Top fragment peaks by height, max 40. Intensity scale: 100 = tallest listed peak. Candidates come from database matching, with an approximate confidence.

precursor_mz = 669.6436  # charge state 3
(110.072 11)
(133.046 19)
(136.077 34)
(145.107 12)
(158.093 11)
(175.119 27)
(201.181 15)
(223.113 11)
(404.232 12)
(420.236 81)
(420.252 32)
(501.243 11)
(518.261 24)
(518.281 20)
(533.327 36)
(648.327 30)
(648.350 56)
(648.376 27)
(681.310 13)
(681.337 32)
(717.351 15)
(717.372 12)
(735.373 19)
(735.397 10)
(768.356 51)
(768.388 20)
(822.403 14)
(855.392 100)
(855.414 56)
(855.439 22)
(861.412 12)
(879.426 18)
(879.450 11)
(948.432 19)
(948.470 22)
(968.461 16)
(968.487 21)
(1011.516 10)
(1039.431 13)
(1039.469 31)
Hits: {"[+304.2054]-DLDSSGC[+57.0215]LSSYNSAAR": "almost certain, 99%"}
Theoretical neutral mass: 2005.9318 Da
Intensity explained: 60%
Neutral mass: 2005.909 Da
Assigned peaks:
y8: 855.392
b1: 420.236
b3: 648.350
y7: 768.356
b2: 533.327
imm(Y): 136.077
y6: 681.337
b7: 1039.469
y1: 175.119
y5: 518.261
y9: 968.487
b4: 735.373
b6: 879.426
b5: 822.403
b4-H2O: 717.372
b6-H2O: 861.412
y4: 404.232
y1-NH3: 158.093
y5-NH3: 501.243

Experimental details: Organism of origin: Arachis hypogaea. For digestion, trypsin was used. Mass spectrometer: TripleTOF 5600.